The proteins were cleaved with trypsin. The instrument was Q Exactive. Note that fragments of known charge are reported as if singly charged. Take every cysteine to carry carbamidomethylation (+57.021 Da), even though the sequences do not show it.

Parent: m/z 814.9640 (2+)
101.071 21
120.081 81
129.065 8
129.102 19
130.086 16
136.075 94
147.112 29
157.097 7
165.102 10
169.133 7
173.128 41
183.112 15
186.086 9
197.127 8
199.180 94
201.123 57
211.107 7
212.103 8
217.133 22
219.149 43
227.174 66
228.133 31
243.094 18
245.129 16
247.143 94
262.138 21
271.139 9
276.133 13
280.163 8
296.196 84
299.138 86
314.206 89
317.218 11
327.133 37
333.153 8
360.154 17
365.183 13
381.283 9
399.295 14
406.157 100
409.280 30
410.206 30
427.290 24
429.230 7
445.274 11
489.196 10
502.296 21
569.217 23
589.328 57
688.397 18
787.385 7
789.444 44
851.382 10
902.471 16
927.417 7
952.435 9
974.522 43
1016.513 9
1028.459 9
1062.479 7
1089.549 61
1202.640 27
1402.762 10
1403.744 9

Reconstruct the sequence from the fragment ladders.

The precursor at m/z 814.9640, charge 2+, has a neutral mass of 1627.913 Da.

Here is the y series, read from the C-terminus and starting from water plus a proton (19.018):
y1 147.112: +128.094 = K
y3 317.218: +170.106 = tentatively A + V, or G + L/I, order unknown
y ion 445.274: +128.056 = tentatively Q, or A + G, order unknown
y ion 502.296: +57.022 = G
y ion 589.328: +87.032 = S
y ion 688.397: +99.069 = V
y ion 789.444: +101.047 = T
y ion 974.522: +185.078 = tentatively A + N, or G + Q, order unknown
y ion 1089.549: +115.027 = D
y ion 1202.640: +113.091 = L/I
Between the last y ion and the whole peptide (MH+): 426.28 = a gap (residues unknown)

b ladder, starting at 1.007 for a proton, read from the N-terminus:
b2 227.174: +226.167 = tentatively L/I + L/I
b3 314.206: +87.032 = S
b4 427.290: +113.084 = L/I

Partial sequence: [226.167]SLLD[185.078]TVSG[128.056][170.106]K. L = Leu or Ile.

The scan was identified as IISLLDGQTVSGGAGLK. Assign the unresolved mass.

The gap of 226.167 is II, calculated 226.168.
The gap of 185.078 is GQ, calculated 185.080.
The gap of 128.056 is GA, calculated 128.059.
The gap of 170.106 is GL, calculated 170.106.
Its calculated mass is 1627.914 Da, and the precursor gives 1627.913.

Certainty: 0.99
Matched peaks: a2 = 199.180, b3 = 314.206, b3-H2O = 296.196, b2 = 227.174, y12 = 1089.549, int. IS = 201.123, y7 = 589.328, y9 = 789.444, y11 = 974.522, int. IS-CO = 173.128, b4-H2O = 409.280, y1 = 147.112, y13 = 1202.640, b4 = 427.290, y6 = 502.296, Q immonium = 101.071, y1-H2O = 129.102, y8 = 688.397, y1-NH3 = 130.086, int. IS-H2O = 183.112, a4 = 399.295, y5 = 445.274, y3 = 317.218, int. GQ = 186.086, int. GA = 129.065, int. SLLD = 429.230